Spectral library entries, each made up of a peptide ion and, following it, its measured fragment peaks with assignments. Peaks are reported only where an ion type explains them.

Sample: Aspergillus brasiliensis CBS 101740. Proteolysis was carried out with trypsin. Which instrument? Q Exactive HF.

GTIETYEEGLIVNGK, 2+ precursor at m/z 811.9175
417.24 (rel. int. 100) y4
318.18 (rel. int. 99) y3
254.15 (rel. int. 81) b3-H2O
958.52 (rel. int. 70) y9
1222.63 (rel. int. 64) y11
1121.58 (rel. int. 60) y10
700.44 (rel. int. 58) y7
530.33 (rel. int. 46) y5
204.13 (rel. int. 39) y2
829.47 (rel. int. 35) y8
243.13 (rel. int. 31) internal-IE
1351.67 (rel. int. 28) y12
136.08 (rel. int. 23) immonium Y
301.15 (rel. int. 22) y3-NH3
401.20 (rel. int. 18) b4
400.22 (rel. int. 17) y4-NH3
383.19 (rel. int. 17) b4-H2O
1333.66 (rel. int. 17) y12-H2O
147.11 (rel. int. 16) y1
643.41 (rel. int. 15) y6
484.24 (rel. int. 15) b5-H2O
237.12 (rel. int. 14) internal-TY-CO
159.08 (rel. int. 14) b2
940.51 (rel. int. 13) y9-H2O
344.18 (rel. int. 13) internal-TIE
215.14 (rel. int. 12) internal-TI
272.16 (rel. int. 11) b3
187.14 (rel. int. 11) internal-TI-CO
129.10 (rel. int. 11) y1-H2O
373.21 (rel. int. 11) a4
941.50 (rel. int. 11) y9-NH3
326.17 (rel. int. 10) internal-TIE-H2O
293.11 (rel. int. 10) internal-YE
962.42 (rel. int. 10) b9-H2O
647.30 (rel. int. 9) b6-H2O
284.20 (rel. int. 9) internal-GLI
502.25 (rel. int. 9) b5
186.12 (rel. int. 8) y2-H2O
197.13 (rel. int. 8) internal-TI-H2O
131.08 (rel. int. 8) a2
214.12 (rel. int. 7) internal-VN
1205.60 (rel. int. 7) y11-NH3
429.20 (rel. int. 7) internal-EEGL
265.12 (rel. int. 7) internal-TY
422.15 (rel. int. 6) internal-YEE
130.09 (rel. int. 5) y1-NH3
Certainty: 99%

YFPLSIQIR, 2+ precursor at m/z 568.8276
120.08 (rel. int. 100) immonium F
86.10 (rel. int. 81) immonium L/I
136.08 (rel. int. 50) immonium Y
826.51 (rel. int. 48) y7
283.14 (rel. int. 41) a2
616.38 (rel. int. 34) y5
183.15 (rel. int. 31) internal-PL-CO
175.12 (rel. int. 27) y1
729.46 (rel. int. 19) y6
413.76 (rel. int. 16) y7 2+
211.14 (rel. int. 13) internal-PL
Certainty: 98%

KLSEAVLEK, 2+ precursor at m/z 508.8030
129.10 (rel. int. 100) y1-H2O
84.08 (rel. int. 73) immonium K-NH3
775.42 (rel. int. 35) y7
147.11 (rel. int. 24) y1
888.50 (rel. int. 16) y8
500.28 (rel. int. 14) precursor-NH3 2+
389.24 (rel. int. 14) y3
276.15 (rel. int. 13) y2
258.14 (rel. int. 12) y2-H2O
130.09 (rel. int. 12) y1-NH3
86.10 (rel. int. 11) immonium L/I
288.12 (rel. int. 10) internal-SEA
387.19 (rel. int. 9) internal-SEAV
102.06 (rel. int. 7) immonium E
628.37 (rel. int. 7) b6
242.18 (rel. int. 7) b2
101.11 (rel. int. 5) a1
401.20 (rel. int. 5) internal-LSEA
224.18 (rel. int. 5) b2-H2O
559.34 (rel. int. 5) y5
225.16 (rel. int. 4) b2-NH3
741.45 (rel. int. 4) b7
600.37 (rel. int. 4) a6
488.31 (rel. int. 4) y4
688.38 (rel. int. 3) y6
870.49 (rel. int. 3) b8
499.80 (rel. int. 3) precursor-H2O 2+
529.30 (rel. int. 3) b5
171.11 (rel. int. 2) internal-AV
243.13 (rel. int. 2) internal-LE
611.33 (rel. int. 2) b6-NH3
217.08 (rel. int. 2) internal-SE
201.12 (rel. int. 2) internal-LS
214.19 (rel. int. 2) a2
610.36 (rel. int. 2) b6-H2O
84.05 (rel. int. 1) immonium E-H2O
72.08 (rel. int. 1) immonium V
143.12 (rel. int. 1) internal-AV-CO
413.24 (rel. int. 1) internal-EAVL
173.13 (rel. int. 1) internal-LS-CO
Certainty: 99%

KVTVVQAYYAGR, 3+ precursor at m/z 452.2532
136.08 (rel. int. 100) immonium Y
466.24 (rel. int. 52) y4
629.30 (rel. int. 33) y5
700.34 (rel. int. 31) y6
175.12 (rel. int. 24) y1
303.18 (rel. int. 24) y3
428.29 (rel. int. 23) b4
101.07 (rel. int. 19) immonium Q
527.35 (rel. int. 18) b5
232.14 (rel. int. 11) y2
286.15 (rel. int. 10) y3-NH3
201.12 (rel. int. 10) internal-VT
158.09 (rel. int. 8) y1-NH3
811.38 (rel. int. 6) y7-NH3
300.19 (rel. int. 6) internal-VTV
449.21 (rel. int. 5) y4-NH3
228.13 (rel. int. 5) internal-VQ
828.39 (rel. int. 5) y7
173.13 (rel. int. 4) internal-VT-CO
655.41 (rel. int. 4) b6
Certainty: 99%